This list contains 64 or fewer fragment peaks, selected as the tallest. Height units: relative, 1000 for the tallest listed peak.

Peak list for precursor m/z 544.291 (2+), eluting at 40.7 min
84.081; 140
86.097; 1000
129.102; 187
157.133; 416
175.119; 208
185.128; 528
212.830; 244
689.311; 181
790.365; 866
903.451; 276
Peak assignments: 175.12 [y1 +R]; 689.31 [y6]; 790.37 [y7 +T]; 903.45 [y8 +I]; 185.13 [b2 +AL]; 157.13 [a2]; 86.10 [immonium L/I]
First choice: ALITNDAVDR
Reliability: 0.90
Mods: none
Theoretical neutral mass: 1086.5669 Da
Intensity explained: 86%
Precursor neutral mass: 1086.567 Da

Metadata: Sampled organism(s): Microbacterium sp. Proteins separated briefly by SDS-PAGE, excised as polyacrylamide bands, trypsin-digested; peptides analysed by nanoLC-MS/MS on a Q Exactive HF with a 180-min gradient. Sample conditions: strain: Viu2A. The protein sample was treated with trypsin for digestion. Analysis was carried out on Q Exactive HF.